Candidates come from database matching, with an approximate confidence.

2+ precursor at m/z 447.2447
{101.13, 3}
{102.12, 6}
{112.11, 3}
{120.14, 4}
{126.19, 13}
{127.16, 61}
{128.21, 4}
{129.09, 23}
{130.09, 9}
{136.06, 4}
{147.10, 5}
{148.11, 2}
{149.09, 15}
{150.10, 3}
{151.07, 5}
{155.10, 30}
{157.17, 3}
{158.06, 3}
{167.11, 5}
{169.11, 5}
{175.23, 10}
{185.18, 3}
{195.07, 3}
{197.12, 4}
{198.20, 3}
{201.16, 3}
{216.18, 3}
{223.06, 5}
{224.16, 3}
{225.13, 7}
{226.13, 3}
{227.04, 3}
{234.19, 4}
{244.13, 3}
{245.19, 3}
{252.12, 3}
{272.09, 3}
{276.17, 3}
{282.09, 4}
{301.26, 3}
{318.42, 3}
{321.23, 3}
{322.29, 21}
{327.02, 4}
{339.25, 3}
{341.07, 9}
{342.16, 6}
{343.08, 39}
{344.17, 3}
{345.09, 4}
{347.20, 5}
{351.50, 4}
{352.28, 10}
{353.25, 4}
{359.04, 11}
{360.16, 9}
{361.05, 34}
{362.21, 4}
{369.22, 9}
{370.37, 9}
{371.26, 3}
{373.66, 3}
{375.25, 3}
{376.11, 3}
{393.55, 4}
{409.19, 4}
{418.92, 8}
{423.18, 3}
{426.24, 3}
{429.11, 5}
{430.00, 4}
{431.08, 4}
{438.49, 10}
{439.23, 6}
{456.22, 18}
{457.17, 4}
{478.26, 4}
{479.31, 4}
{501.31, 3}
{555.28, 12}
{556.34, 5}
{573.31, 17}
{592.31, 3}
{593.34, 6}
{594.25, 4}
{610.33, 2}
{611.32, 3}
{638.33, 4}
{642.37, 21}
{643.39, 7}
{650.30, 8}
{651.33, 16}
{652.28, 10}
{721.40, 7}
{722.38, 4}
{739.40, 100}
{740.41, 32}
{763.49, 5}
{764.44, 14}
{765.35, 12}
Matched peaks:
- 175.23: y1
- 272.09: y2
- 369.22: y3
- 456.22: y4
- 555.28: y5
- 642.37: y6
- 739.40: y7
- 370.37: y7^2+
- 155.10: b2
- 252.12: b3
- 339.25: b4
- 158.06: y1-NH3
- 352.28: y3-NH3
- 721.40: y7-H2O
- 234.19: b3-H2O
- 127.16: a2
- 438.49: p-H2O^2+
- 457.17: y4 isotope
- 556.34: y5 isotope
- 643.39: y6 isotope
- 740.41: y7 isotope
Ranked matches: {"GPPSVSPPR": "almost certain, 99%"}
Calculated monoisotopic mass: 892.4767 Da
Precursor mass error: -2.0 ppm
Bond coverage: 7 of 8
Protein's organism: Mus musculus

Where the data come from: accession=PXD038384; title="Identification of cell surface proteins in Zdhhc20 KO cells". Organism of origin: Mus musculus. Sample conditions: material: pancreatic cancer cells; genotype: wild type (parental); extract: cell surface biotinylation enrichment. The enzyme used for digestion was trypsin. Spectra were acquired by HCD fragmentation; the instrument was Orbitrap Fusion Lumos. The fragment scans are low resolution (about ±0.5 m/z).